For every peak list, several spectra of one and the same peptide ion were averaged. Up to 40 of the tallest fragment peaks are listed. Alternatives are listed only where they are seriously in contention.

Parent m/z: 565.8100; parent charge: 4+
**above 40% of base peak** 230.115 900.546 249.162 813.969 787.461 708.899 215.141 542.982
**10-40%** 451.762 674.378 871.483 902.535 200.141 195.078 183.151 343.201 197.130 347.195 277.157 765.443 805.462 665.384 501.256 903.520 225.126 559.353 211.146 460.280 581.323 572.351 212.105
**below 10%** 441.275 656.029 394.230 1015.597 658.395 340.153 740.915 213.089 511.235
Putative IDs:
1. YLEIDPLSADKTQLREVAAK, good
Mods: none | Elemental formula: C100H166N26O33 | Theoretical neutral mass: 2259.2111 Da | Backbone bonds with an ion: 8 of 19 | From protein: Elongation factor P--(R)-beta-lysine ligase (epmA, P0A8N7) | Organism: Escherichia coli
Matched peaks: 1015.597 -> y9, 572.351 -> y10 2+, 665.384 -> y12 2+, 708.899 -> y13 2+, 765.443 -> y14 2+, 813.969 -> y15 2+, 542.982 -> y15 3+, 871.483 -> y16 2+, 581.323 -> y16 3+, 277.157 -> b2, 200.141 -> y2-H2O, 805.462 -> y15-NH3 2+, 249.162 -> a2, 343.201 -> int. TQL

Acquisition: The sample was taken from Escherichia coli. Method used for fragmentation: HCD.